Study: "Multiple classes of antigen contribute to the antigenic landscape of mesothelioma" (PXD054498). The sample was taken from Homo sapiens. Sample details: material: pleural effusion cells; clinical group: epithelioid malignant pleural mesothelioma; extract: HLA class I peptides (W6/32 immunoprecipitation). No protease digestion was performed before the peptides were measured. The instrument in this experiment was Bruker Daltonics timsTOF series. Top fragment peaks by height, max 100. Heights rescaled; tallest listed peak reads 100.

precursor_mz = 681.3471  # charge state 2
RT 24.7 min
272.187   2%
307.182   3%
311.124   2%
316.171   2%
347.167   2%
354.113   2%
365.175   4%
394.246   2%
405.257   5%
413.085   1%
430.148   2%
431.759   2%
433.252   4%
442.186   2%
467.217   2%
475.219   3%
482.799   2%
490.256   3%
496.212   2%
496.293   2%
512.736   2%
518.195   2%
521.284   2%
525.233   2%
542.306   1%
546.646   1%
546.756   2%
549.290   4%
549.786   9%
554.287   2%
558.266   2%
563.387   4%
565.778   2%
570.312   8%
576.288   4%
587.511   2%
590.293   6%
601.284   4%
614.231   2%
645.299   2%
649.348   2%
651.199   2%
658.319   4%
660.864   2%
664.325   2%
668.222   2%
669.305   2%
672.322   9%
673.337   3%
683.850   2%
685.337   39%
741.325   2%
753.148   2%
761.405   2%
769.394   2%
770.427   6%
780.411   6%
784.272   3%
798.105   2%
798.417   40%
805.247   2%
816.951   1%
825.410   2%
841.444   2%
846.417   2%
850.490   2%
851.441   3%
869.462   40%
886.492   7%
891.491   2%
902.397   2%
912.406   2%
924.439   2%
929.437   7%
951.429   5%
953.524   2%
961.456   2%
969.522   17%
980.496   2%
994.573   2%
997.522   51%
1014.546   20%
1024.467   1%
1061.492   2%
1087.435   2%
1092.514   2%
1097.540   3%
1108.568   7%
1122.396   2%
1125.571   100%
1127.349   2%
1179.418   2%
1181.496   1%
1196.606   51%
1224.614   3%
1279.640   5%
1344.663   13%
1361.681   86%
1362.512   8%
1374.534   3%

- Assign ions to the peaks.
  y3-H2O	347.167
y3	365.175
a3	405.257
b3	433.252
y4-H2O	475.219
b8-H2O 2+	490.256
y9 2+	546.756
b9-H2O 2+	554.287
b4	570.312
b10-NH3 2+	590.293
b5	685.337
a6	770.427
b6-H2O	780.411
b6	798.417
b7-H2O	851.441
b7	869.462
y8-NH3	912.406
y8	929.437
a8	969.522
b8-NH3	980.496
b8	997.522
y9	1092.514
b9	1125.571
b10	1196.606
prec	1361.681

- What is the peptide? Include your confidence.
  RLYHDIAQQAF
ID confidence: very high
Alternative assignments: none

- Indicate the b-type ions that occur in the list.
  b3, b4, b5, b6, b7, b8, b9 and b10.

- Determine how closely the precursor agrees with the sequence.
  The mass error is -6.7 ppm, as the calculated m/z is 681.3517.

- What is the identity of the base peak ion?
  It is b9 at m/z 1125.571: the first 9 residues (RLYHDIAQQ), charge 1+.